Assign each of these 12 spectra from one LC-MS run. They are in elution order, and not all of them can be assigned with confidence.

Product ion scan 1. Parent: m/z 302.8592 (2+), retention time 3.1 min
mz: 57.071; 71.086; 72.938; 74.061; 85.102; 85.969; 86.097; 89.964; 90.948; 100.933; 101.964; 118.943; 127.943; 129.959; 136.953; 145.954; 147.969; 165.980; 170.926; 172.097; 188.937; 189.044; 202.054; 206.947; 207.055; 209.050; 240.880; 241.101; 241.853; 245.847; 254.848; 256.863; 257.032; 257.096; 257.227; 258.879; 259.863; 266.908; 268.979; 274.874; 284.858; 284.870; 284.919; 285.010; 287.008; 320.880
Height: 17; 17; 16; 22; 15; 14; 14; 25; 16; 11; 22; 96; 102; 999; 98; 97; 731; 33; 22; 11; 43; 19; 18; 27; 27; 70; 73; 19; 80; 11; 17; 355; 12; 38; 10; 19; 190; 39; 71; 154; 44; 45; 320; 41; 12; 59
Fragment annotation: -
Best candidate: unassigned

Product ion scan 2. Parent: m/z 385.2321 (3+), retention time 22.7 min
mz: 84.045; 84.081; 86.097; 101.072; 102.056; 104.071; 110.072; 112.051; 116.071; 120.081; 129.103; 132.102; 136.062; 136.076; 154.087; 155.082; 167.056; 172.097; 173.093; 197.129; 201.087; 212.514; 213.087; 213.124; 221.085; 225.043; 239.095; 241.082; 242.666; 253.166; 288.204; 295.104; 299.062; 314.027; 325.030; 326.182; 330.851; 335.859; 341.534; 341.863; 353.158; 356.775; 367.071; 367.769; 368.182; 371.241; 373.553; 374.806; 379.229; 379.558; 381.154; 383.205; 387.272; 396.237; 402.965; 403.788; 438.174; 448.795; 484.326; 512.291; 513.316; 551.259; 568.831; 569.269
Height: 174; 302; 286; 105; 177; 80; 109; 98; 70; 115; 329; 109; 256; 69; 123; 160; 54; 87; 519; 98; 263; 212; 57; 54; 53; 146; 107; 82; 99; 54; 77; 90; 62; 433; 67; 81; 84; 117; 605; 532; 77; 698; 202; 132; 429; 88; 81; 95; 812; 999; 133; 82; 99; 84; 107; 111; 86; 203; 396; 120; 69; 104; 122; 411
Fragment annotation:
| m/z | ion |
|---|---|
| 379.558 | precursor-NH3^3+ |
| 379.229 | precursor-H2O^3+ |
| 484.326 | y4 |
| 84.081 | K-NH3 immonium |
| 86.097 | L/I immonium |
| 448.795 | y7^2+ |
| 102.056 | E immonium |
| 84.045 | E-H2O immonium |
| 132.102 | y1 |
| 101.072 | a1 |
| 242.666 | y4^2+ |
| 387.272 | y3 |
| 241.082 | b2-NH3 |
| 288.204 | y2 |
| 513.316 | y8^2+ |
Best candidate: QEQRKPVRL
Assignment confidence: confident
Modified residues: none; Protein match: eEF1A lysine and N-terminal methyltransferase (METTL13, Q8N6R0); Position in protein: 228-236

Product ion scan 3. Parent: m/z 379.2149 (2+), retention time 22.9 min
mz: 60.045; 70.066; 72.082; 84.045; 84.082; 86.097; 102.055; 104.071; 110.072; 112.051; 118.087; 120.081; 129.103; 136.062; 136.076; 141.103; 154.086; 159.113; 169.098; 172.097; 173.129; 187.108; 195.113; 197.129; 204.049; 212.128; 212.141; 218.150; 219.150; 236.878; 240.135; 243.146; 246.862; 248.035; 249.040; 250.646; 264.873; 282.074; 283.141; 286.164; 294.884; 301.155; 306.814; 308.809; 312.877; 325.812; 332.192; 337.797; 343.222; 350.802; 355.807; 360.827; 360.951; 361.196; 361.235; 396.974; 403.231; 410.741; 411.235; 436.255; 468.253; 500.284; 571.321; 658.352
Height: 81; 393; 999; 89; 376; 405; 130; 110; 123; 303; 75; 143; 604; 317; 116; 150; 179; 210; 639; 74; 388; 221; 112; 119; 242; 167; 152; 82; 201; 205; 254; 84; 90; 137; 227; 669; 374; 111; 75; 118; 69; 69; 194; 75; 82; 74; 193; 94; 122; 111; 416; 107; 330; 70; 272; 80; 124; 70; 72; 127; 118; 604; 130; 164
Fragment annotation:
| m/z | ion |
|---|---|
| 72.082 | V immonium |
| 250.646 | y6^2+ |
| 169.098 | b2-H2O |
| 500.284 | y6 |
| 70.066 | P immonium |
| 84.082 | K-NH3 immonium |
| 240.135 | b3-H2O |
| 187.108 | b2 |
| 159.113 | a2 |
| 332.192 | y4 |
| 658.352 | y8 |
| 571.321 | y7 |
| 403.231 | y5 |
| 286.164 | y7^2+ |
| 243.146 | int(GGK) |
| 218.150 | y2 |
| 60.045 | S immonium |
| 283.141 | int(PAGG) |
| 411.235 | int(PAGGK) |
Best candidate: VSAPAGGKA
Assignment confidence: confident
Modified residues: none; Protein match: Semaphorin-4B (SEMA4B, Q9NPR2); Position in protein: 698-706

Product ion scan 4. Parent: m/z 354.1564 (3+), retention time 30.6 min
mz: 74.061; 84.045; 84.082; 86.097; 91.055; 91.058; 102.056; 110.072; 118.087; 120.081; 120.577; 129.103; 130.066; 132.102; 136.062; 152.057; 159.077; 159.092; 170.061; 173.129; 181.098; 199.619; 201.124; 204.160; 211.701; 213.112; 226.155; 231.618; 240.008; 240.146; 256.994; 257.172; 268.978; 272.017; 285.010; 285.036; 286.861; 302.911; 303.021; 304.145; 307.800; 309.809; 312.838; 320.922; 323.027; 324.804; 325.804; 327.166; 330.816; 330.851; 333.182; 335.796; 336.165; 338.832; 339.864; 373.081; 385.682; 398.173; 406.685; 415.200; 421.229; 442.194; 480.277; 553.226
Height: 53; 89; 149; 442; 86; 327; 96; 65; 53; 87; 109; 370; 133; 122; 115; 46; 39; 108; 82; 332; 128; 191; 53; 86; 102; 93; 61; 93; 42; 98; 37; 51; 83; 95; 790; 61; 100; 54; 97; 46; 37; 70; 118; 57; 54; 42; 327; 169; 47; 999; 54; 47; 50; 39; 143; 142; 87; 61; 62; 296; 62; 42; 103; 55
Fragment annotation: -
Best candidate: none found

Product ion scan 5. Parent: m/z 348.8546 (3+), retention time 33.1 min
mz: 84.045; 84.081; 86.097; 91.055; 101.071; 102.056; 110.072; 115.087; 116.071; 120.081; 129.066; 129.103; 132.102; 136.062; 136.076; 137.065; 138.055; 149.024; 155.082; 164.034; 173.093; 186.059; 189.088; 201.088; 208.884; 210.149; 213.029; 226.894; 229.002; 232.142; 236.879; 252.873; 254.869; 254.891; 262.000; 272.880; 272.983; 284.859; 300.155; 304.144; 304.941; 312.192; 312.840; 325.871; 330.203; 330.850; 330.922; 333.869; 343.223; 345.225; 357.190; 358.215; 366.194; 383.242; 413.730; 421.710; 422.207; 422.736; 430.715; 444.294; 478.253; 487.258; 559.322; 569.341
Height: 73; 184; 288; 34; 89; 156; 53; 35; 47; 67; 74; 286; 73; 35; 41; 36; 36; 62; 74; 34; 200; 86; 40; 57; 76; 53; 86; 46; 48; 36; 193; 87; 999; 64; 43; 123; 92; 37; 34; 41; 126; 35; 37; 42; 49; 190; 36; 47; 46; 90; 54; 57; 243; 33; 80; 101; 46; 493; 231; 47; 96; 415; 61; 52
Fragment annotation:
| m/z | ion |
|---|---|
| 422.736 | y7^2+ |
| 487.258 | y8^2+ |
| 86.097 | L/I immonium |
| 173.093 | a2 |
| 102.056 | E immonium |
| 478.253 | y8-H2O^2+ |
| 345.225 | y3 |
| 413.730 | y7-H2O^2+ |
| 132.102 | y1 |
| 84.045 | E-H2O immonium |
| 559.322 | y5 |
| 201.088 | b2 |
| 358.215 | y6^2+ |
| 444.294 | y4 |
Best candidate: AEERDVGRL
Assignment confidence: probable
Next best: AEERLAREA - unlikely
Modified residues: none; Protein match: Deoxyhypusine hydroxylase (DOHH, Q9BU89); Position in protein: 153-161

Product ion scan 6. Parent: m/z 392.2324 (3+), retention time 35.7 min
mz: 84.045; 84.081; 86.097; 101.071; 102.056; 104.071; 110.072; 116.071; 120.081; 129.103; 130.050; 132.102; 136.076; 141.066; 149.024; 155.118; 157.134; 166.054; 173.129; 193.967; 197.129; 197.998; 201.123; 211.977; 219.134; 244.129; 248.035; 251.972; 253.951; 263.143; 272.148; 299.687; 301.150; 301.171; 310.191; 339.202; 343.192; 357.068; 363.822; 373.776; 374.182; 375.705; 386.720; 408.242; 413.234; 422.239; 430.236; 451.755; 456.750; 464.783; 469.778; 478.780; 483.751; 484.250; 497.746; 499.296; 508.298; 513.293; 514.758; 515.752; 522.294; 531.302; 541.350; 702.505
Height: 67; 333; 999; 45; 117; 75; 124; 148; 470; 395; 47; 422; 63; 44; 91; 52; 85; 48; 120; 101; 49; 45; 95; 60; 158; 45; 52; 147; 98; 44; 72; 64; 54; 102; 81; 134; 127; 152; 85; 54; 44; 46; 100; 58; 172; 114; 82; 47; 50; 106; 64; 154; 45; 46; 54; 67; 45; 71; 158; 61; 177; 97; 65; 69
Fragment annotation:
| m/z | ion |
|---|---|
| 86.097 | L/I immonium |
| 132.102 | y1 |
| 84.081 | K-NH3 immonium |
| 522.294 | b9^2+ |
| 413.234 | b7-H2O^2+ |
| 219.134 | y2 |
| 478.780 | b8^2+ |
| 102.056 | E immonium |
| 422.239 | b7^2+ |
| 386.720 | b6^2+ |
| 201.123 | y2-H2O |
| 272.148 | b4^2+ |
| 513.293 | b9-H2O^2+ |
| 84.045 | E-H2O immonium |
| 469.778 | b8-H2O^2+ |
| 263.143 | b4-H2O^2+ |
Best candidate: REKETKALSL
Assignment confidence: probable
Modified residues: none

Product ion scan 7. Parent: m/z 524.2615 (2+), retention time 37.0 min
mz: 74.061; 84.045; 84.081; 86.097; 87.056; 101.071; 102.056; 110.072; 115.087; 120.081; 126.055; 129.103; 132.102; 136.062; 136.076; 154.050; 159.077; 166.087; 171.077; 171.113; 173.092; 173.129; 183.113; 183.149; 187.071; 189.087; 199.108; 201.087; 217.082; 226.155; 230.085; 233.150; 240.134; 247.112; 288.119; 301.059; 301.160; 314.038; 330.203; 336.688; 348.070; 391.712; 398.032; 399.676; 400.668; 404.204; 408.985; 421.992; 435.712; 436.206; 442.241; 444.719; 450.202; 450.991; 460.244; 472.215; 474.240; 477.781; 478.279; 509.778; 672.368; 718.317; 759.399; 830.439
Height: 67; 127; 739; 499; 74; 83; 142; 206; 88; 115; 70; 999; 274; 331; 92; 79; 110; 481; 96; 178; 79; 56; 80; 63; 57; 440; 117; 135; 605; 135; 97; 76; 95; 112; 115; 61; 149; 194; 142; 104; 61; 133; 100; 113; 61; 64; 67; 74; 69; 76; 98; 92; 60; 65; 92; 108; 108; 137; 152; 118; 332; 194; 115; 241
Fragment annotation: -
Best candidate: none found

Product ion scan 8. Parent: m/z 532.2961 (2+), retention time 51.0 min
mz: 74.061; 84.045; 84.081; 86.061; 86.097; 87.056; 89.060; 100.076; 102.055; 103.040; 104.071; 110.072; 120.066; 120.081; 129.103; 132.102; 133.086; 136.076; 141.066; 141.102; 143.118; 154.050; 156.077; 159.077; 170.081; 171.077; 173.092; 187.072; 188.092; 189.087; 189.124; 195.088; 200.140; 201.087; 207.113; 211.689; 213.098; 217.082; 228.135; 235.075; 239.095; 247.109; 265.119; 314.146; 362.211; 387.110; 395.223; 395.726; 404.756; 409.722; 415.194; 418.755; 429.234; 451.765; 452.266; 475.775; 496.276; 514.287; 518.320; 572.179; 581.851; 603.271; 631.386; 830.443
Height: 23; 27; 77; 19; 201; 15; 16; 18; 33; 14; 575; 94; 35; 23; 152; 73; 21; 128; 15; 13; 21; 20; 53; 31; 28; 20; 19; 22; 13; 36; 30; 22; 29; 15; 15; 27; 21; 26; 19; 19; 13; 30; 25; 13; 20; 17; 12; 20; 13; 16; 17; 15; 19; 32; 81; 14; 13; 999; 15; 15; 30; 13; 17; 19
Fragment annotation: -
Best candidate: not identified

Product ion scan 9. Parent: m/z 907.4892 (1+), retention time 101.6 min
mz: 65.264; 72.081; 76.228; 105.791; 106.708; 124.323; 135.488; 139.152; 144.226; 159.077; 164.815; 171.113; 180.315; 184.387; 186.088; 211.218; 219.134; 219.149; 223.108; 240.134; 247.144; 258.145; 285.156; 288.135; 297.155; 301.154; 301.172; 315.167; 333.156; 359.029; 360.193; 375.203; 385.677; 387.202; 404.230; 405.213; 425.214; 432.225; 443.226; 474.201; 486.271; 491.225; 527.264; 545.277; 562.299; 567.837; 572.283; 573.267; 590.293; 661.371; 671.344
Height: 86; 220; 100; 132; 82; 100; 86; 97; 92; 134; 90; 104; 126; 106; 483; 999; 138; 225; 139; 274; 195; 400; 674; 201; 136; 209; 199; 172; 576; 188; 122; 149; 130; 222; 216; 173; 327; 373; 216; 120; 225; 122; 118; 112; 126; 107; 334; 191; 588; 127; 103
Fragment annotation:
| m/z | ion |
|---|---|
| 285.156 | int(VGQ) |
| 590.293 | b6 |
| 333.156 | int(GQF) |
| 258.145 | b3 |
| 432.225 | int(VGQF) |
| 572.283 | b6-H2O |
| 425.214 | b5-H2O |
| 72.081 | V immonium |
| 443.226 | b5 |
| 573.267 | b6-NH3 |
| 315.167 | b4 |
| 375.203 | int(QFV) |
| 219.134 | y2 |
| 297.155 | b4-H2O |
| 159.077 | b2 |
| 562.299 | a6 |
Best candidate: SAVGQFVSL
Assignment confidence: probable
Modified residues: none; Protein match: Transcription factor IIIB 90 kDa subunit (BRF1, Q92994); Position in protein: 52-60

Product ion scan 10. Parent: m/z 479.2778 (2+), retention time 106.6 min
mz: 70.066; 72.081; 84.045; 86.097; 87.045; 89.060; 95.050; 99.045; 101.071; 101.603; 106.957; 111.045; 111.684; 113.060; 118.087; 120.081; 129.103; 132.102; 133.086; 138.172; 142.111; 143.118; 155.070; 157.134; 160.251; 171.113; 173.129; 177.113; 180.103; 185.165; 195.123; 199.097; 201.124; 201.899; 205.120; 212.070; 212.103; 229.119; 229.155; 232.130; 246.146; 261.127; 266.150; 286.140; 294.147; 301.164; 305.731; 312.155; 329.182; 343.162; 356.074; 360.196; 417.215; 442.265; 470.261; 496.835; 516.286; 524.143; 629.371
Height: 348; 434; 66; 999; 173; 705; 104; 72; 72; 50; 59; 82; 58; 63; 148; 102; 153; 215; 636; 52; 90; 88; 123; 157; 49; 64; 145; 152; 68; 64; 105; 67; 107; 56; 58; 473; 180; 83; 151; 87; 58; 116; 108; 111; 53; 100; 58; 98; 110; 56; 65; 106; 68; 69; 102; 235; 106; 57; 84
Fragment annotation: -
Best candidate: unidentified

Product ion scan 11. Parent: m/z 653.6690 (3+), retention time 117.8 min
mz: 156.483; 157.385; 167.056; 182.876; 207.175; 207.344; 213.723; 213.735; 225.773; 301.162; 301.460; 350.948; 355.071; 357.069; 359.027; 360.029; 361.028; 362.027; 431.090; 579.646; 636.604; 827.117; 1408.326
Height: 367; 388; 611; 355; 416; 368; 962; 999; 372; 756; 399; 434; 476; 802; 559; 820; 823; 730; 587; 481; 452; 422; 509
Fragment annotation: -
Best candidate: no peptide assigned

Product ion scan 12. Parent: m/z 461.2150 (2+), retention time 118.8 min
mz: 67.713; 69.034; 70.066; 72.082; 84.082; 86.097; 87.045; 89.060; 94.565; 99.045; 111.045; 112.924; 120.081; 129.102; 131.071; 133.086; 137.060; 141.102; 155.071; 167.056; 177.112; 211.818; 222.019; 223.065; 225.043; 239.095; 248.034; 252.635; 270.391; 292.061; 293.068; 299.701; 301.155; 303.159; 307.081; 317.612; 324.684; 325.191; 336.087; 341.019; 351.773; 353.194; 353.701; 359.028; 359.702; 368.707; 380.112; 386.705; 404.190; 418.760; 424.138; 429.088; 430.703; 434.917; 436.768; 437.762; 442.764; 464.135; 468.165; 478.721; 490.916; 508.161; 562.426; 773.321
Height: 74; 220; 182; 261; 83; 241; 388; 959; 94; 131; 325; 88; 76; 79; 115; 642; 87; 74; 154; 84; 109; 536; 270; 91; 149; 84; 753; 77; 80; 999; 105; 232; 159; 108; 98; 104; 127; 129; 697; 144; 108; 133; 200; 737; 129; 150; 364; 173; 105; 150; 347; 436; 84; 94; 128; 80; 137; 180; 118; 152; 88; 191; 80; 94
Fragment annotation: -
Best candidate: no reliable match

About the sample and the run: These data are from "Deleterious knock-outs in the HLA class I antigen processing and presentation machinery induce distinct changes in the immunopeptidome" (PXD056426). Origin (species): Homo sapiens. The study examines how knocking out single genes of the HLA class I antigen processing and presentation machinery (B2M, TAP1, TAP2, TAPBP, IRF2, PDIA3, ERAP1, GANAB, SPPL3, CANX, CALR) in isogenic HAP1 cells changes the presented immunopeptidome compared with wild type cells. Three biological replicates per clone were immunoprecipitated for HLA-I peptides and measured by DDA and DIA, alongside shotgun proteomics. Recorded for this sample: strain: HAP1; material: cultured cells; extract: HLA class I immunopeptides (W6/32 immunoprecipitation). No protease was used to prepare these peptides. Fragmentation: HCD; instrument: Q Exactive HF.